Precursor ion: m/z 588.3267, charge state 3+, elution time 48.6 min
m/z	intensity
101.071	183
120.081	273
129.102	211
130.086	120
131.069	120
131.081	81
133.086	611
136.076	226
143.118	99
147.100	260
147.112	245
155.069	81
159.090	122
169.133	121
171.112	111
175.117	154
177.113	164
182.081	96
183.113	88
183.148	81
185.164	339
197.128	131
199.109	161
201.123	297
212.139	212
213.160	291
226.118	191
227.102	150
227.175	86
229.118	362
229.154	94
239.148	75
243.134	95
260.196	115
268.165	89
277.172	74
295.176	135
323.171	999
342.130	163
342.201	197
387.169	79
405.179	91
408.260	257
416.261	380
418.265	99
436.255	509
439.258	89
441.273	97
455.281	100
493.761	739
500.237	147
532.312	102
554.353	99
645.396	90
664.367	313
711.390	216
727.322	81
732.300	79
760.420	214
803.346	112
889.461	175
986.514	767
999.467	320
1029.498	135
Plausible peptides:
* EVIPPQIPEDLNSAIK 0.99
Monoisotopic mass: 1761.9513 Da | Precursor error: +4.0 ppm | Bonds covered: 12 of 15 | Neutral mass: 1761.958 Da | Residues whose order the peaks leave open: E1-V2, P5-Q6, S13-A14
Fragment assignments:
101.071	Q immonium
129.102	y_1-H2O
130.086	y_1-NH3
147.112	y_1
201.123	a_2
229.118	b_2
260.196	y_2
323.171	internal-PPQ
342.130	internal-PED
342.201	b_3
418.265	y_4
436.255	internal-IPPQ
439.258	b_4
493.761	y_9^2+
532.312	y_5
645.396	y_6
664.367	b_6
711.390	y_13^2+
760.420	y_7
889.461	y_8
986.514	y_9

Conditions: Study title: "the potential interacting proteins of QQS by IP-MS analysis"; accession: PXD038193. The sample was taken from Arabidopsis thaliana. Recorded for this sample: material: anthers; time: flower stage 12-15; genotype: wild type; extract: anti-FLAG immunoprecipitation. Digestion was done with trypsin. MS2 spectra: HCD, acquired on LTQ.